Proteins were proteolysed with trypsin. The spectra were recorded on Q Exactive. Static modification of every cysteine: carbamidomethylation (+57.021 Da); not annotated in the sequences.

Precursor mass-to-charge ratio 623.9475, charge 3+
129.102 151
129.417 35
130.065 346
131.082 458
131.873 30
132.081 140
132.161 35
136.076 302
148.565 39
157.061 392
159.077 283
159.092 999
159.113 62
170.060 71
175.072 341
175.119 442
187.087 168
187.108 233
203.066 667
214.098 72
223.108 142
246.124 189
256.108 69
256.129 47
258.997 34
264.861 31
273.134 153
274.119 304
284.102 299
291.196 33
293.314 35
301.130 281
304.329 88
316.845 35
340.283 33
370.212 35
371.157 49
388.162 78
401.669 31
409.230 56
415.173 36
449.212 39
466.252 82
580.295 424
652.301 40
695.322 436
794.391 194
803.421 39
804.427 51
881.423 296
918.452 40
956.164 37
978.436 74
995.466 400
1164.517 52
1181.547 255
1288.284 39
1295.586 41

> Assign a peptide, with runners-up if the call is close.
1. SDVSWNWNSVDNGPHR | high, 99%

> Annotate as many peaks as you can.
159.092 [W immonium], 203.066 [b2], 175.119 [y1], 695.322 [y6], 580.295 [y5], 995.466 [y9], 175.072 [a2], 274.119 [internal SW], 881.423 [y8], 301.130 [internal WN], 1181.547 [y10], 187.108 [internal VS], 794.391 [y7], 246.124 [internal SW-CO], 273.134 [internal WN-CO], 466.252 [y4], 388.162 [internal SWN], 978.436 [y9-NH3], 256.108 [internal SW-H2O], 159.113 [internal VS-CO], 409.230 [y3], 1164.517 [y10-NH3], 371.157 [b4-H2O], 1295.586 [y11], 415.173 [internal NWN]